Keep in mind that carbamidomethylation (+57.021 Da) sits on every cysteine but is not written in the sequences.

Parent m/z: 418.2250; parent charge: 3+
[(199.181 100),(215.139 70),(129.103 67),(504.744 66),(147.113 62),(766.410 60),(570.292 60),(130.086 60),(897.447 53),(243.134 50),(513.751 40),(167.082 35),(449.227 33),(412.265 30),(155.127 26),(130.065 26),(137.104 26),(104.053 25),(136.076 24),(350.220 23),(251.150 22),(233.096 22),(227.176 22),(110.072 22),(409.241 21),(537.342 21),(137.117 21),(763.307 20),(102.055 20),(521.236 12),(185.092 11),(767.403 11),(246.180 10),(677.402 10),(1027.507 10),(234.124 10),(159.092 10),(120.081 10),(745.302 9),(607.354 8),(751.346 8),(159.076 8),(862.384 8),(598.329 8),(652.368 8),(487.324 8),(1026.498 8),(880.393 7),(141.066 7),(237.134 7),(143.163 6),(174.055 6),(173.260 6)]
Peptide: ILEMNDKYVK, firm
Formula: C56H93N13O17S; Monoisotopic mass: 1251.6533 Da; Precursor mass error: -0.1 ppm; Protein: MORC family CW-type zinc finger protein 3 (MORC3, Q14149); Protein's organism: Homo sapiens; Neutral mass: 1251.653 Da; Stretches of unproven order: none
Peak identities: 147.11: y1, 246.18: y2, 409.24: y3, 537.34: y4, 652.37: y5, 766.41: y6, 897.45: y7, 449.23: y7^2, 1026.50: y8, 513.75: y8^2, 570.29: y9^2, 227.18: b2, 129.10: y1-18, 130.09: y1-17, 504.74: y8-18^2, 199.18: a2, 215.14: LE-28 internal, 243.13: LE internal, 521.24: NDKY internal, 102.06: immonium E, 104.05: immonium M, 136.08: immonium Y, 1027.51: y8 M+1

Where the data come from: The biological material was derived from Homo sapiens. Sample details: extract: whole proteome; method: triplex SILAC (light/medium/heavy), basic reversed-phase fractionation, Q Exactive; silac mix: light lenalidomide 1 uM, medium lenalidomide 10 uM, heavy DMSO; fraction: 05. Peptides were generated by digestion with trypsin. Fragmentation | HCD.